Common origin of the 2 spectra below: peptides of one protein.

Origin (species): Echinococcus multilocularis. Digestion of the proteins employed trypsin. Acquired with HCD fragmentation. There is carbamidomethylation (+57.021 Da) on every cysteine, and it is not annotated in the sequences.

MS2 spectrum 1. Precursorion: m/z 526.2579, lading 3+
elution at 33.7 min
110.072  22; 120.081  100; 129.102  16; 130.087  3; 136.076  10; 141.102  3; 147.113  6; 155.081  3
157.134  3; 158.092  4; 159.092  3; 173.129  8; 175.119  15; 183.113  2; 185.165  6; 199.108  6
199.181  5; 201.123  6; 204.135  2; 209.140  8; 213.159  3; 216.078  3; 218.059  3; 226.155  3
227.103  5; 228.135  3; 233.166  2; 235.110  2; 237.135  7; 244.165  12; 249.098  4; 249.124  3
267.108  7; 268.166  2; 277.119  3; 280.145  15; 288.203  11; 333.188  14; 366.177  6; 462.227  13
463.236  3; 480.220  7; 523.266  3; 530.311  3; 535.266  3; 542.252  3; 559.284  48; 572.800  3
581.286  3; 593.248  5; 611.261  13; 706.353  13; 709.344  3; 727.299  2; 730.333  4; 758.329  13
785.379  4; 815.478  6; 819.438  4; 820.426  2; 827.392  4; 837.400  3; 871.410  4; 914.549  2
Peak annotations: 175.119 is y1, 333.188 is y3, 462.227 is y4, 559.284 is y5, 280.145 is y5++, 706.353 is y6, 819.438 is y7, 267.108 is b2, 366.177 is b3, 480.220 is b4, 611.261 is b5, 758.329 is b6, 871.410 is b7, 158.092 is y1-NH3, 542.252 is y5-NH3, 249.098 is b2-H2O, 593.248 is b5-H2O, 730.333 is a6, 199.108 is int PE-CO, 209.140 is int HV-CO, 227.103 is int PE, 237.135 is int HV, 110.072 is imm(H), 120.081 is imm(F)
Assignment: EHVNMFIFPEGTR
Probability: 99%
Other possibilities: -

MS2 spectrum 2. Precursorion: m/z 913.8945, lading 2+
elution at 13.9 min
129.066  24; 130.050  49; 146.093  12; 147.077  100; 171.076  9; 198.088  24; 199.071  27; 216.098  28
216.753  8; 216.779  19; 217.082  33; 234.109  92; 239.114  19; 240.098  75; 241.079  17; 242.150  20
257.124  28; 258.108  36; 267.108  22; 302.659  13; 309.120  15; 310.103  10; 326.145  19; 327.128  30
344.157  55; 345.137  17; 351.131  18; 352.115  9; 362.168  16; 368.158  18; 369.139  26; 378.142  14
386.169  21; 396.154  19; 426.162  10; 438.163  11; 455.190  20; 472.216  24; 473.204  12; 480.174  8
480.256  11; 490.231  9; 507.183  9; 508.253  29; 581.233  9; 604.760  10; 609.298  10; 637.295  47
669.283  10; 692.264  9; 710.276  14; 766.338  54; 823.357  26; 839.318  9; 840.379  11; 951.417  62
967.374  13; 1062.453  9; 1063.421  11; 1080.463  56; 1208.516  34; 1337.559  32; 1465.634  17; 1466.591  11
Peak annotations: 147.077 is y1, 234.109 is y2, 362.168 is y3, 490.231 is y4, 242.150 is b2, 508.253 is b4, 637.295 is b5, 766.338 is b6, 823.357 is b7, 951.417 is b8, 1080.463 is b9, 1208.516 is b10, 604.760 is b10++, 1337.559 is b11, 669.283 is b11++, 1465.634 is b12, 129.066 is y1-H2O, 130.050 is y1-NH3, 216.098 is y2-H2O, 217.082 is y2-NH3, 344.157 is y3-H2O, 345.137 is y3-NH3, 472.216 is y4-H2O, 473.204 is y4-NH3, 1062.453 is b9-H2O, 1063.421 is b9-NH3, 480.256 is a4, 609.298 is a5, 239.114 is int EH-CO, 240.098 is int QE-H2O, 257.124 is int QQ, 258.108 is int QE, 267.108 is int EH, 368.158 is int QEQ-H2O, 378.142 is int EHE-H2O, 386.169 is int QEQ, 396.154 is int EHE
Assignment: LQEHEEGQEQEQQSQ
Probability: 99%
Other possibilities: -

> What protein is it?
1-acylglycerol-3-phosphate O-acyltransferase (EmuJ_000234000, A0A087W1R3).

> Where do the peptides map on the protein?
EHVNMFIFPEGTR (163-175), LQEHEEGQEQEQQSQ (277-291).

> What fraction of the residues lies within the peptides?
28 of 291 residues; coverage 10%.